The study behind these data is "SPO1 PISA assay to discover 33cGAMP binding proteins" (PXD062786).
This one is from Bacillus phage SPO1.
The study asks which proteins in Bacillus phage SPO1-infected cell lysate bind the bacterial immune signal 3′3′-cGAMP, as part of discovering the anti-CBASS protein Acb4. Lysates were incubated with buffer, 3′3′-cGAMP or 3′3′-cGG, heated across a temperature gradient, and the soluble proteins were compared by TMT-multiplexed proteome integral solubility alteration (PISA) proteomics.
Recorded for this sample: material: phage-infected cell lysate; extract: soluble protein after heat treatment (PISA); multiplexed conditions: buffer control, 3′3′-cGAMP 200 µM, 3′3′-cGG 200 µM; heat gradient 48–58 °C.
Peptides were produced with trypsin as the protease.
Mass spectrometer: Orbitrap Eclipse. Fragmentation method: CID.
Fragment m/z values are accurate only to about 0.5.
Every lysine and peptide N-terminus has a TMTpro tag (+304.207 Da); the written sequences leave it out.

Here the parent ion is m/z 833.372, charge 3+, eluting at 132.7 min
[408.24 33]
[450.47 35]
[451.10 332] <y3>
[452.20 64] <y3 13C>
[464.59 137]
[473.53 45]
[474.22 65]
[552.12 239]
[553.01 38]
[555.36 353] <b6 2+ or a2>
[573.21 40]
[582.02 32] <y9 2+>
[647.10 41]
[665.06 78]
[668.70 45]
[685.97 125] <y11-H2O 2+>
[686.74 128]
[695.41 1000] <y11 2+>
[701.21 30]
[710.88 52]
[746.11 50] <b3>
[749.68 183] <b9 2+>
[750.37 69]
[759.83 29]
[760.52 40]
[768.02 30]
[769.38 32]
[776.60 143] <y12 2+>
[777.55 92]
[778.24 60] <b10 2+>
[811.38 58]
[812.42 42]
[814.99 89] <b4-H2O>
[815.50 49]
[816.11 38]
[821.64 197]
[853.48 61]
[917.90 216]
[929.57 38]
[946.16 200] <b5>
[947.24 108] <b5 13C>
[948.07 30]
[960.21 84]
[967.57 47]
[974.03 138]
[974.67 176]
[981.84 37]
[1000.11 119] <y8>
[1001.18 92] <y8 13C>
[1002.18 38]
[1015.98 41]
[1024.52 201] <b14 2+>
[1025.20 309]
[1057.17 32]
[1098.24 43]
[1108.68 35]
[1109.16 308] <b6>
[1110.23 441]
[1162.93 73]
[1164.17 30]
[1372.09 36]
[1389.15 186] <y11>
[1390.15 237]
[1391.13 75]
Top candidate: DYYSIYPEYGTM(ox)EDFER (prob. 99%)
Mods: oxidation on M12
Explained intensity: 48%
Bonds covered: 7 of 16
Observed mass: 2497.094 Da
Residues the ladder does not order: D1-Y3, S4-I5, P7-E8, T11-D14, F15-R17